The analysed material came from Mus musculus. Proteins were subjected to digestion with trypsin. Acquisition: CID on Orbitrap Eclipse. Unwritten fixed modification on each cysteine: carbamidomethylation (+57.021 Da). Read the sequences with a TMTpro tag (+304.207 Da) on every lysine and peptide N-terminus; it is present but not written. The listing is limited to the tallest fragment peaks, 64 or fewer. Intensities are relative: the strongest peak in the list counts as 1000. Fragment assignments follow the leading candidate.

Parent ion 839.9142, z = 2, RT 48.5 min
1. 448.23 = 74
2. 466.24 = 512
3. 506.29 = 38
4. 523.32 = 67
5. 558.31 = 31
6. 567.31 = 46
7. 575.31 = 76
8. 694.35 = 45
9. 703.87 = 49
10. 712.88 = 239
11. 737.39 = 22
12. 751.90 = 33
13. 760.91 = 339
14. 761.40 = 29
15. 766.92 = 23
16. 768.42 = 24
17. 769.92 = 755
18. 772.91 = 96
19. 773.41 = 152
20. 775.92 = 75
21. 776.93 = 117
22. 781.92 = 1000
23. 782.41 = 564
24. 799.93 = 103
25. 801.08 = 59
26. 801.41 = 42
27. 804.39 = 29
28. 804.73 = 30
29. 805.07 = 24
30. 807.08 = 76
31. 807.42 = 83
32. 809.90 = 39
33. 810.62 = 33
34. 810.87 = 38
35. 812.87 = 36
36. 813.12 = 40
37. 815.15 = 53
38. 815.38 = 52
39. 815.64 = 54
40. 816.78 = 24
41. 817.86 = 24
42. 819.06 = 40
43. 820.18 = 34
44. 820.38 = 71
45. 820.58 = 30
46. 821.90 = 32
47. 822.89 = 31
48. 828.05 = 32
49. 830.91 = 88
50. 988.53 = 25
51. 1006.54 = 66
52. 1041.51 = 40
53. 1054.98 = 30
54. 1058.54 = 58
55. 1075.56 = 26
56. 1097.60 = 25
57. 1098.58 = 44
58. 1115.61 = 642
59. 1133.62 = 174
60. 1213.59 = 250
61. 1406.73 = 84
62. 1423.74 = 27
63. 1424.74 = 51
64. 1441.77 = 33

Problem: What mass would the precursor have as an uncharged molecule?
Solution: Using (m/z − 1.00728) × 2, the mass is 1677.814 Da.

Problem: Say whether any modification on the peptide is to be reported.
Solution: Yes, the peptide is modified: phosphorylation on S3.

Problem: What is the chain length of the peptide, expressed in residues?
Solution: Residues: 12.

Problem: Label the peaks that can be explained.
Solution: 466.24 -> y4, 694.35 -> y6, 1006.54 -> y9, 506.29 -> b2, 1213.59 -> b8, 448.23 -> y4-H2O, 988.53 -> y9-H2O, 1075.56 -> y10-H3PO4, 575.31 -> b3-H3PO4, 1115.61 -> b8-H3PO4, 558.31 -> b8-H3PO4++, 1406.73 -> b11-H3PO4, 703.87 -> b11-H3PO4++, 830.91 -> parent-H2O++

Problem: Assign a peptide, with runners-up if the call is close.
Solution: SNS(+79.97)GVRLDGYAR 0.98

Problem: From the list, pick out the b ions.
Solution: b2 and b8.

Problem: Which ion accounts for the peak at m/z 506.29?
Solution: The peak at m/z 506.29 is the ion b2, which here means the first 2 residues (SN), charge 1+.

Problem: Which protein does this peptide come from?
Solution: Phosphorylase b kinase regulatory subunit alpha, skeletal muscle isoform (Phka1, P18826), residues 5 to 16 (shared; other genes: 1).